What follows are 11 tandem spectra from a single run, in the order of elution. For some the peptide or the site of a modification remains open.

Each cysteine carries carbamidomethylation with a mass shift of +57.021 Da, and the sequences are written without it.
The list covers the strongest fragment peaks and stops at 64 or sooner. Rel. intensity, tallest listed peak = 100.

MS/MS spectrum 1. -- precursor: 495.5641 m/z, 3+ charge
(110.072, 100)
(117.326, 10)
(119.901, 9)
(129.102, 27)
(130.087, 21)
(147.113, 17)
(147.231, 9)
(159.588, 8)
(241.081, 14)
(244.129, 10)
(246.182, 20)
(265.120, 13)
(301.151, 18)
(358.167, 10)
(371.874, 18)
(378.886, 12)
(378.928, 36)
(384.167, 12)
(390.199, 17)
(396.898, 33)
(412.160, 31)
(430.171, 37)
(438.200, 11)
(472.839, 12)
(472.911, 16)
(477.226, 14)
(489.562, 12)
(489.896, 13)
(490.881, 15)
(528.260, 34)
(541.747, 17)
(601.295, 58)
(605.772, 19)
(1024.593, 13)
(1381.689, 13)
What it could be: {"EYHPDKNPNAGDK": "90%"}
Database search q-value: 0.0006
Precursor neutral mass: 1483.670 Da
Ion assignments:
147.113	y1
390.199	y4
601.295	y6
301.151	y6++
528.260	y10++
430.171	b3
129.102	y1-H2O
130.087	y1-NH3
244.129	y2-H2O
412.160	b3-H2O
265.120	a2
489.562	precursor-H2O+++
110.072	imm H
489.896	precursor-H2O+++ iso1

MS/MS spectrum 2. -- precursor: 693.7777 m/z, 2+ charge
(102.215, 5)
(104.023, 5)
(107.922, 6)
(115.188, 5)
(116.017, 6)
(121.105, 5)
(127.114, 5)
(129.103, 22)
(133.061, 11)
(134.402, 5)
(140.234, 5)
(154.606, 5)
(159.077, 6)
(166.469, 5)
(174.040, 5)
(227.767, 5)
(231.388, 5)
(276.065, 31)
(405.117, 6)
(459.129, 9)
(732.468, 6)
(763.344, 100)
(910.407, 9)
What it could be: {"DCNSFPGGASSCK": "90%"}
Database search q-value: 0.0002
Precursor neutral mass: 1385.541 Da
Ion assignments:
763.344	y8
910.407	y9
276.065	b2
129.103	y1-H2O
459.129	b4-H2O
159.077	internal AS

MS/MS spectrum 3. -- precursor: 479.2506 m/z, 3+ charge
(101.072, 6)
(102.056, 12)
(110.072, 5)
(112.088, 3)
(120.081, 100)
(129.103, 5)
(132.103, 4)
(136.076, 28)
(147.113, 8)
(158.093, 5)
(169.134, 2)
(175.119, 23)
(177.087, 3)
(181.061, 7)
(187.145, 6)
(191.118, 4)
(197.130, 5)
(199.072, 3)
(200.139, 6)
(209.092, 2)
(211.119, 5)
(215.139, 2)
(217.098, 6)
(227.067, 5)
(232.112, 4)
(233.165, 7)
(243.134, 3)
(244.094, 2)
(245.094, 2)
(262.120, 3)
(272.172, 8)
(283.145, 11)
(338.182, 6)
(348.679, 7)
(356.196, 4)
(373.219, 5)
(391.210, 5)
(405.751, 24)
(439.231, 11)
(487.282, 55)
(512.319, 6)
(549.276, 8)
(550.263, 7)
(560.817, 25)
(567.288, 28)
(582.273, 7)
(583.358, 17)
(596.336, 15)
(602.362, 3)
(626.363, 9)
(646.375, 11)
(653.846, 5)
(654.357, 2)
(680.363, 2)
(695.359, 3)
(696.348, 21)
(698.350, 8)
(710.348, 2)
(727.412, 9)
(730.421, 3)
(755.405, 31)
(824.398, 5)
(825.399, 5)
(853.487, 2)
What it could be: {"EDAFYARPLPTR": "99%"}
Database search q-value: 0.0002
Precursor neutral mass: 1434.730 Da
Ion assignments:
175.119	y1
373.219	y3
583.358	y5
405.751	y7++
487.282	y8++
560.817	y9++
596.336	y10++
653.846	y11++
158.093	y1-NH3
356.196	y3-NH3
227.067	b2-H2O
102.056	a1
391.210	internal YAR
112.088	imm R-NH3
120.081	imm F
136.076	imm Y

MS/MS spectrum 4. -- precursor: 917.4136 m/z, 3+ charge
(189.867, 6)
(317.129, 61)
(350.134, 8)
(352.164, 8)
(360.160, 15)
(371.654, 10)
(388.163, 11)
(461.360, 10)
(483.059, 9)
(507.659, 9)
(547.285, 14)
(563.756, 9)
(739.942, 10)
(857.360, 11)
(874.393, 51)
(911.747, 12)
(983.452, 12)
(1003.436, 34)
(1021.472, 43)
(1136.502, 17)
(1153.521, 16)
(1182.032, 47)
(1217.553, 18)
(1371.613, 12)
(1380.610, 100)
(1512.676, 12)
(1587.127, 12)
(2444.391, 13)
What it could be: {"MGQAGSTISNSHAQPFDFPDDSQNAK": "90%"}
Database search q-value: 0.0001
Precursor neutral mass: 2749.219 Da
Ion assignments:
547.285	y5
874.393	y8
1380.610	y12
1153.521	y21++
1182.032	y22++
1217.553	y23++
317.129	b3
388.163	b4
857.360	y8-NH3

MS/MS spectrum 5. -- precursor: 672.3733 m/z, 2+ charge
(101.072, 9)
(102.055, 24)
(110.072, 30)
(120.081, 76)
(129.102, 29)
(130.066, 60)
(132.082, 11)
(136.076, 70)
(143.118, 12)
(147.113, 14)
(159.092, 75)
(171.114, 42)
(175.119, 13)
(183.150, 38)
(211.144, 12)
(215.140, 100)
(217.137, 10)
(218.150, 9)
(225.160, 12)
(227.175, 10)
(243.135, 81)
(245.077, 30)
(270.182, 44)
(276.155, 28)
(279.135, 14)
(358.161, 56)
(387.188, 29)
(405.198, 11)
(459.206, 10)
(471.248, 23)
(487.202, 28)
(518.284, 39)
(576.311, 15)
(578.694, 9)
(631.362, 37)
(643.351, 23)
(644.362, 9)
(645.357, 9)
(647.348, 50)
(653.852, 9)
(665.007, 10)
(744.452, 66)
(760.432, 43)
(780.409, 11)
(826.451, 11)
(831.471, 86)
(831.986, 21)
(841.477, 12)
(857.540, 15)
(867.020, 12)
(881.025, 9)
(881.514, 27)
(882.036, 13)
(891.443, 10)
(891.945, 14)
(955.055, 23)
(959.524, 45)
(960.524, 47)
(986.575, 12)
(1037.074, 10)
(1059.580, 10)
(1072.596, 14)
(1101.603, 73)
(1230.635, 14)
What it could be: {"LEDEILLLEEK": "99%"}
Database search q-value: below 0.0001
Precursor neutral mass: 1342.732 Da
Ion assignments:
147.113	y1
276.155	y2
405.198	y3
518.284	y4
631.362	y5
744.452	y6
857.540	y7
986.575	y8
1101.603	y9
1230.635	y10
243.135	b2
358.161	b3
487.202	b4
826.451	b7
129.102	y1-H2O
387.188	y3-H2O
215.140	a2
459.206	a4
471.248	internal DEIL
102.055	imm E

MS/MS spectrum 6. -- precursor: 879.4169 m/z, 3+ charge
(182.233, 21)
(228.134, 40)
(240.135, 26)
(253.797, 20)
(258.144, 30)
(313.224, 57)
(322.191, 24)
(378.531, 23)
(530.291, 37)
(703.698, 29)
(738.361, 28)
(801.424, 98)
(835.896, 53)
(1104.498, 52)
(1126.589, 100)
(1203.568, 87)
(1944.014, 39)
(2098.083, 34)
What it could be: {"IGGIFEYADGPNAQVMNAEEHAFR": "90%"}
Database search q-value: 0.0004
Precursor neutral mass: 2635.229 Da
Ion assignments:
322.191	y2
530.291	y4
1104.498	y9
1203.568	y10
835.896	y15++
228.134	b3

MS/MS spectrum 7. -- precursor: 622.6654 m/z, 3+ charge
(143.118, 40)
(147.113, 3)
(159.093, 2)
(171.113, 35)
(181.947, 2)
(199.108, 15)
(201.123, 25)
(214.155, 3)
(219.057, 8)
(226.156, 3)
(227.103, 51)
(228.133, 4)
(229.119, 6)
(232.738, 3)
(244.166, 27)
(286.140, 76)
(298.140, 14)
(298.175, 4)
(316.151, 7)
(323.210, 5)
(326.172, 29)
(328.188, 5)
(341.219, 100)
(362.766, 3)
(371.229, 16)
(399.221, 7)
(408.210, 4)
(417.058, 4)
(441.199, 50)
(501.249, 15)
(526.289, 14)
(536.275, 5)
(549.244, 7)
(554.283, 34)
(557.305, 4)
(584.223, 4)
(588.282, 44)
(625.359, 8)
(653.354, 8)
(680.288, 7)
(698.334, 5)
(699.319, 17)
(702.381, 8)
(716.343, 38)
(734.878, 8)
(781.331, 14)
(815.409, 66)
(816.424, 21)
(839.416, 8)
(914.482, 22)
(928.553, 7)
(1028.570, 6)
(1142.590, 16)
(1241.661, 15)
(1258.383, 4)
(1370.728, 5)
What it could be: {"GLDIPEVDLVVQSCPPK": "99%"}
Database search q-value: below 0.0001
Precursor neutral mass: 1864.974 Da
Ion assignments:
147.113	y1
244.166	y2
341.219	y3
501.249	y4
588.282	y5
716.343	y6
815.409	y7
408.210	y7++
914.482	y8
1142.590	y10
1241.661	y11
171.113	b2
286.140	b3
399.221	b4
839.416	b8
226.156	y2-H2O
323.210	y3-H2O
698.334	y6-H2O
699.319	y6-NH3
143.118	a2
371.229	a4
199.108	internal PE-CO
201.123	internal LD-CO
227.103	internal PE
228.133	internal VQ
229.119	internal LD
326.172	internal DIP
328.188	internal VDL
441.199	internal PEVD
554.283	internal PEVDL
653.354	internal PEVDLV

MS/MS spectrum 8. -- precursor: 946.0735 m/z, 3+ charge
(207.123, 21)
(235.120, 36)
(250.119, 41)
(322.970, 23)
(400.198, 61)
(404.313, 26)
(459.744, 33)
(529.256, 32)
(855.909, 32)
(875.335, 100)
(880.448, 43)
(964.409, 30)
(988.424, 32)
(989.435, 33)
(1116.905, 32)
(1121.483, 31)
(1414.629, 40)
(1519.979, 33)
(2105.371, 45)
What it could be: {"NYYESHLGSSYITDSMLEDCAPHF": "60%"}
Precursor neutral mass: 2835.199 Da
Ion assignments:
400.198	y3
875.335	y7
988.424	y8
964.409	b8
1414.629	b12
250.119	a2
207.123	internal PH-CO
235.120	internal PH
989.435	y8 iso1

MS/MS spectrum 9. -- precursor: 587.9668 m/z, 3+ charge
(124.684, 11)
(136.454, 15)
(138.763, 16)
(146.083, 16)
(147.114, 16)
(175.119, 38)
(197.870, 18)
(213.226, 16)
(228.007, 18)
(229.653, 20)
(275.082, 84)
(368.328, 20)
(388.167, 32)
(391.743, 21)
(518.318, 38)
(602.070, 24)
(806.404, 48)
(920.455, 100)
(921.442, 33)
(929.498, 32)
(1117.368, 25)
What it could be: {"NCLIELVNCQMVLR": "90%"}
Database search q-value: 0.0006
Precursor neutral mass: 1760.879 Da
Ion assignments:
175.119	y1
518.318	y4
806.404	y6
920.455	y7
275.082	b2
388.167	b3

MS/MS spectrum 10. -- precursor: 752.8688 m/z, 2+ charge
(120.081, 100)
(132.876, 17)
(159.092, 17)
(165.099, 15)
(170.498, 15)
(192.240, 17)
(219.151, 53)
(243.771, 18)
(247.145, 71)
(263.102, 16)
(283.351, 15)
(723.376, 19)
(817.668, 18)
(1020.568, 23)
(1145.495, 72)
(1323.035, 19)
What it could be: {"VFLFDTQNFMSR": "90%"}
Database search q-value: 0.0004
Precursor neutral mass: 1503.723 Da
Ion assignments:
1145.495	y9
247.145	b2
723.376	b6
219.151	a2
263.102	internal FD
120.081	imm F

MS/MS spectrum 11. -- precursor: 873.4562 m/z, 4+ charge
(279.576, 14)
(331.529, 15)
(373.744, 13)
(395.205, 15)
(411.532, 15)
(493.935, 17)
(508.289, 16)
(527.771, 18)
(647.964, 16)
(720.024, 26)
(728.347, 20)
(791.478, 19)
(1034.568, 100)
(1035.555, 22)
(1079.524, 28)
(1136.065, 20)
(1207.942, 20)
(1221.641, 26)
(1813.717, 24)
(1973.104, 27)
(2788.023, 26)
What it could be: {"ERVEDVPIPVHYPPESQQGLWGGEGLILGYR": "90%"}
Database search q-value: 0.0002
Precursor neutral mass: 3489.796 Da
Ion assignments:
395.205	y3
508.289	y4
791.478	y7
1034.568	y10
728.347	b6
1035.555	b9
1079.524	b19++
720.024	b19+++
1136.065	b20++

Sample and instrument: Sample origin: Mus musculus. Ten commonly used mouse syngeneic tumor models were characterised by proteomics, alongside genomics and transcriptomics, to compare them with human tumors for immuno-oncology model selection. Cells grown in vitro and tumors grown in immunocompetent strain-matched mice were split into membrane-enriched and soluble fractions. These runs are membrane fractions, one per model. enzyme=trypsin. Instrument: Q Exactive (fragmentation by HCD).